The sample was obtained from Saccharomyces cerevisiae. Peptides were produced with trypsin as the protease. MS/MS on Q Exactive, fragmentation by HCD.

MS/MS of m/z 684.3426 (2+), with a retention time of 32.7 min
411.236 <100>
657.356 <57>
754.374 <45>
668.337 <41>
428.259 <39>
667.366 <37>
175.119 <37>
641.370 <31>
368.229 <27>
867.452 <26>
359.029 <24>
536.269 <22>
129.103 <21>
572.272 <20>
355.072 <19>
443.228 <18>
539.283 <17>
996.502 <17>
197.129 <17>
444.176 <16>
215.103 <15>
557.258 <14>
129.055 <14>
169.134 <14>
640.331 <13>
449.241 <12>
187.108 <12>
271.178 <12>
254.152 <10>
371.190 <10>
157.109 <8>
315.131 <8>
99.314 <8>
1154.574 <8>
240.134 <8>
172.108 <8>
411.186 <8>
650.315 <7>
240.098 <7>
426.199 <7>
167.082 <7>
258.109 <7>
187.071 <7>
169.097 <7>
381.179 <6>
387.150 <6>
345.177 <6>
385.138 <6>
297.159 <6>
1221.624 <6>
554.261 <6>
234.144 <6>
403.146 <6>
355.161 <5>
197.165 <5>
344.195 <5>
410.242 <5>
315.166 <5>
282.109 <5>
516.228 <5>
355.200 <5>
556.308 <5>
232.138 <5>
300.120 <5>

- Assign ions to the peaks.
  129.103: y1-18
234.144: y2
344.195: y3-18
345.177: y3-17
355.161: b4-17
449.241: y4
536.269: y5
668.337: b7-17
754.374: y7
867.452: y8
996.502: y9
1154.574: y11

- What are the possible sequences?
  VNGTELAFSSQSK (prob. 0.98)

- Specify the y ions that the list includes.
  y2, y4, y5, y7, y8, y9 and y11.

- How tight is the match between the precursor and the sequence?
  The theoretical m/z is 684.3437, which gives an error of -1.6 ppm.

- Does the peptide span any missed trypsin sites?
  It has none.